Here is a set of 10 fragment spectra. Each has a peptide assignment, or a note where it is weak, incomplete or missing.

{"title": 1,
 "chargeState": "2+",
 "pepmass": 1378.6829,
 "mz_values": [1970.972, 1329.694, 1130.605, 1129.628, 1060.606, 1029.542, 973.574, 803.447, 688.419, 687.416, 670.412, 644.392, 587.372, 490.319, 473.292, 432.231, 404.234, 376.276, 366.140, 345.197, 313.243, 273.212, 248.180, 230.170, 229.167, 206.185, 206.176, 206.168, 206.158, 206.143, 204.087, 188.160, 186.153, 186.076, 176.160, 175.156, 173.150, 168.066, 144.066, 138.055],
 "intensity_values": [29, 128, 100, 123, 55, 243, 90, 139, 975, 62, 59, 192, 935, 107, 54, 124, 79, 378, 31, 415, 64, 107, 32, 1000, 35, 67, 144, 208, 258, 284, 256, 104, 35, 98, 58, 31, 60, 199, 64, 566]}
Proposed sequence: [TMT6plex]-DSPSK[TMT6plex]SS[Phospho]AEAQTPEDTPNK[TMT6plex], probability 0.90
Intensity explained: 62%
Explained peaks: y1 at 376.276 | y2 at 490.319 | y3 at 587.372 | y4 at 688.419 | y5 at 803.447 | y7 at 1029.542 | y10 at 1329.694 | b1 at 345.197 | b2 at 432.231 | b5 at 973.574 | b6 at 1060.606 | y2-NH3 at 473.292 | y4-H2O at 670.412 | b7-H3PO4 at 1129.628 | b15-H3PO4 at 1970.972 | a2 at 404.234 | whole tag at 230.170

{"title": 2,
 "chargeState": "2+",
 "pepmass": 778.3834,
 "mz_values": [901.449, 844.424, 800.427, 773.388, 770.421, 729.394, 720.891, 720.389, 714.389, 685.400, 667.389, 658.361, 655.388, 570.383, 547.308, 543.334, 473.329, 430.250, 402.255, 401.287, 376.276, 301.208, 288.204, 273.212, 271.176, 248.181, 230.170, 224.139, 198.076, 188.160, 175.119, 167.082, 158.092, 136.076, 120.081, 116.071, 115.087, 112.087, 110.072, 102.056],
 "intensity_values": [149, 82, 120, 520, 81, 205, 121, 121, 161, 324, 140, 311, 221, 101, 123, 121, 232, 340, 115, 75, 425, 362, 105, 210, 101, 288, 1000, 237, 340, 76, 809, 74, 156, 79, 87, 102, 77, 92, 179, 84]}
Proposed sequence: [TMT6plex]-AELDDAGSS[Phospho]LLR, probability 0.65; else [TMT6plex]-AELDDAGS[Phospho]SLLR, probability 0.35
Explained peaks, taking the likeliest candidate: y1 at 175.119 | y2 at 288.204 | y3 at 401.287 | b1 at 301.208 | b2 at 430.250 | b3 at 543.334 | b4 at 658.361 | b5 at 773.388 | b6 at 844.424 | b7 at 901.449 | y1-NH3 at 158.092 | y2-NH3 at 271.176 | y7-H3PO4 at 685.400 | y8-H3PO4 at 800.427 | a1 at 273.212 | a2 at 402.255 | prec-H3PO4^2+ at 729.394 | imm(E) at 102.056 | imm(R-NH3) at 112.087 | whole tag at 230.170

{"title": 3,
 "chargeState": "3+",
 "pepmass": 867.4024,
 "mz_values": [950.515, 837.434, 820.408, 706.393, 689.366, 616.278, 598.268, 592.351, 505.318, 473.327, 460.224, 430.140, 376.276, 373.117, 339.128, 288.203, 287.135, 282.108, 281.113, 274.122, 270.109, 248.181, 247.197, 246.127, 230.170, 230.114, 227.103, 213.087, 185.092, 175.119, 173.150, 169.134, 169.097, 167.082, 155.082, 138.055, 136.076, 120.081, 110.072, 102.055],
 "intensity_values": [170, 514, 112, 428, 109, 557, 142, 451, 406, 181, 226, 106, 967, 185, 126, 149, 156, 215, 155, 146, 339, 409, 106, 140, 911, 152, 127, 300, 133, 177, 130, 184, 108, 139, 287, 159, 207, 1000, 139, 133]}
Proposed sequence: unknown

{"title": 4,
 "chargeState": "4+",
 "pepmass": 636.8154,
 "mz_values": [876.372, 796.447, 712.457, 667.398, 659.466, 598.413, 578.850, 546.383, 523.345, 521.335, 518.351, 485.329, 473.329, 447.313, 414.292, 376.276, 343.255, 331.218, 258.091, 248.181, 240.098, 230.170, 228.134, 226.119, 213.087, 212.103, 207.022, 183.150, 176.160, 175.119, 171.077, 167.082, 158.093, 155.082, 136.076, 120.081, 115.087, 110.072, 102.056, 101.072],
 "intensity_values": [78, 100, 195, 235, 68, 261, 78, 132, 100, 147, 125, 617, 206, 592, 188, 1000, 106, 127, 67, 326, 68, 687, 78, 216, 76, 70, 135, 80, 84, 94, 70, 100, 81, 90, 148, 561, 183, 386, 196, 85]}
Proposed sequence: no confident match

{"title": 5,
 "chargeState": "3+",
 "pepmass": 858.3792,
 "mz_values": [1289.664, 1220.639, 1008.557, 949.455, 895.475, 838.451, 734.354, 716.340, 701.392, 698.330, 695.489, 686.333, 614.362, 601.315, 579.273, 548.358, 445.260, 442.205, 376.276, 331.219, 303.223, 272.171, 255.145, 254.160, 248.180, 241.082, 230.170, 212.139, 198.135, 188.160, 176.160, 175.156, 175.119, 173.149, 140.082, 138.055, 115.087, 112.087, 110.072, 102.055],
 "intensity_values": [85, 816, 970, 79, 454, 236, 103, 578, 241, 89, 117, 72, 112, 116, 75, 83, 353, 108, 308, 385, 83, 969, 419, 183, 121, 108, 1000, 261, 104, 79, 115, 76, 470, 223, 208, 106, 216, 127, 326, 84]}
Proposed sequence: [TMT6plex]-TNSSDS[Phospho]ERS[Phospho]PDLGHSTQIPR, probability 0.65; else [TMT6plex]-TNSS[Phospho]DSERS[Phospho]PDLGHSTQIPR, probability 0.20; else [TMT6plex]-TNS[Phospho]SDSERS[Phospho]PDLGHSTQIPR, probability 0.10
Explained peaks, taking the likeliest candidate: y1 at 175.119 | y2 at 272.171 | y5 at 614.362 | y6 at 701.392 | y7 at 838.451 | y8 at 895.475 | y9 at 1008.557 | y11 at 1220.639 | b1 at 331.219 | b2 at 445.260 | b5 at 734.354 | y2-H2O at 254.160 | y2-NH3 at 255.145 | y12-H3PO4 at 1289.664 | b4-H2O at 601.315 | b5-H2O at 716.340 | a1 at 303.223 | imm(E) at 102.055 | imm(H) at 110.072 | imm(R-NH3) at 112.087 | whole tag at 230.170

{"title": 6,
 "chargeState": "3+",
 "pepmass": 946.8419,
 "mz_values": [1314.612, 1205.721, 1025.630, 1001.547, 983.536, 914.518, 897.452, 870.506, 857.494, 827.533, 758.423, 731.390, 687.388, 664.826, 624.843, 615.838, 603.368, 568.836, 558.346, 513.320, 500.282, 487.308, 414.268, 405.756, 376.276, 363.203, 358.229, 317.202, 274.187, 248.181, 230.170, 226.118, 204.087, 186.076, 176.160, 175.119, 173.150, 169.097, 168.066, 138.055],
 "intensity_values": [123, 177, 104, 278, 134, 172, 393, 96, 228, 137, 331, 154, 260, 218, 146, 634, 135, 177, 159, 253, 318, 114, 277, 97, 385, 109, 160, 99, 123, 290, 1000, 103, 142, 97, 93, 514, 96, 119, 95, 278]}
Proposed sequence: not identified

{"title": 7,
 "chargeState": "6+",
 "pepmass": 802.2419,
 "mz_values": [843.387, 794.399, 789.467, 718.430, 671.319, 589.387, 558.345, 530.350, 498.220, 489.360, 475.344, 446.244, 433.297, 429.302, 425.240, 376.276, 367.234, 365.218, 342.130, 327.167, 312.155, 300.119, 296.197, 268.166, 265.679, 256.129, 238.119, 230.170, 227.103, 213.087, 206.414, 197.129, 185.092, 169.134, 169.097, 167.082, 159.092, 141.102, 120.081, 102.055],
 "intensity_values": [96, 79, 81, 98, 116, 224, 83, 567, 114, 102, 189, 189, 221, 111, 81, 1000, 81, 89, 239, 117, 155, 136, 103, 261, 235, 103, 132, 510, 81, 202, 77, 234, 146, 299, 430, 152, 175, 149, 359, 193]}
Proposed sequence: no peptide assigned

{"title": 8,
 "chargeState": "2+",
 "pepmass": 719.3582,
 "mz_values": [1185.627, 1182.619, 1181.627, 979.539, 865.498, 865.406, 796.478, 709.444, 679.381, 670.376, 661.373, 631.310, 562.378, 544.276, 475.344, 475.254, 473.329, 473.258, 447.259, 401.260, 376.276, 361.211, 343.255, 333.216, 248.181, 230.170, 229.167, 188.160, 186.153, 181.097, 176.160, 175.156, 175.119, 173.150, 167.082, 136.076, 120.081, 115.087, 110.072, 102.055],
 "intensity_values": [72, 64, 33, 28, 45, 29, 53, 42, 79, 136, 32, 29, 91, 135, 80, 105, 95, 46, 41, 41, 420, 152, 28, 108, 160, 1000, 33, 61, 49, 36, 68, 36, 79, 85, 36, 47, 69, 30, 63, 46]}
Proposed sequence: [TMT6plex]-MNS[Phospho]SFSVK[TMT6plex], probability 0.90
Intensity explained: 66%
Explained peaks: y1 at 376.276 | y2 at 475.344 | y3 at 562.378 | y4 at 709.444 | y5 at 796.478 | b1 at 361.211 | b2 at 475.254 | y6-H3PO4 at 865.498 | y7-H3PO4 at 979.539 | b3-H3PO4 at 544.276 | b4-H3PO4 at 631.310 | b6-H3PO4 at 865.406 | a1 at 333.216 | a2 at 447.259 | prec-H3PO4^2+ at 670.376 | imm(F) at 120.081 | whole tag at 230.170

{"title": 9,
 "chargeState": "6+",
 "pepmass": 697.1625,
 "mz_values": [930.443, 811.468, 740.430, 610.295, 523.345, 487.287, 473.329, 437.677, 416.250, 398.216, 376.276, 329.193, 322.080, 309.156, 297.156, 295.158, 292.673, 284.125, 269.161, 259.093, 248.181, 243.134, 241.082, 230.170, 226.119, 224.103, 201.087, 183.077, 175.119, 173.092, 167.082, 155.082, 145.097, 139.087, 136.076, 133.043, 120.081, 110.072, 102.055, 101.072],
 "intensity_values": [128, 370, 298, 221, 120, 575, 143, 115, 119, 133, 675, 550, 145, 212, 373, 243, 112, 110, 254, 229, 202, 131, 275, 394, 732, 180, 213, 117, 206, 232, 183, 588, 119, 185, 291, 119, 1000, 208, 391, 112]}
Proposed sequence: not identified

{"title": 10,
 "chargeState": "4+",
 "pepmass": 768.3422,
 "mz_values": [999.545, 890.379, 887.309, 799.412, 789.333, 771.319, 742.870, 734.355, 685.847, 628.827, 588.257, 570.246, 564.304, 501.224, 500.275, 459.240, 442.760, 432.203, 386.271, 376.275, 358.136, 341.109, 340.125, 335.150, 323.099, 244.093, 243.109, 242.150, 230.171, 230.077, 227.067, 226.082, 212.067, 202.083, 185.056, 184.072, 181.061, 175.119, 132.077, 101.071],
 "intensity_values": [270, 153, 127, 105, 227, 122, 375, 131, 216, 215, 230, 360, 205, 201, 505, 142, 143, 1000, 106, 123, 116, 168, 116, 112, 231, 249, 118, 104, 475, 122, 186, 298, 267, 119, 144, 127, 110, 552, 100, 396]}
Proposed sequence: [TMT6plex]-RQLQEDQENNLQDNQTSNSS[Phospho]PC[Carbamidomethyl]R, probability 0.95
Intensity explained: 75%
Explained peaks: y1 at 175.119 | y2 at 335.150 | y3 at 432.203 | y7 at 887.309 | b1 at 386.271 | b5^2+ at 442.760 | b6 at 999.545 | b6^2+ at 500.275 | b7^2+ at 564.304 | b8^2+ at 628.827 | b9^2+ at 685.847 | b10^2+ at 742.870 | b11^2+ at 799.412 | y4-H3PO4 at 501.224 | y5-H3PO4 at 588.257 | y7-H3PO4 at 789.333 | y8-H3PO4 at 890.379 | b10-NH3^2+ at 734.355 | int(SN-H2O) at 184.072 | int(SN) at 202.083 | int(DN) at 230.077 | int(QL) at 242.150 | int(NQ) at 243.109 | int(DQ) at 244.093 | int(ENN-H2O) at 340.125 | int(ENN) at 358.136 | imm(Q) at 101.071 | whole tag at 230.171

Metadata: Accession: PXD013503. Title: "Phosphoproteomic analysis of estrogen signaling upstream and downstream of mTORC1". Sample origin: Homo sapiens. Recorded on Q Exactive.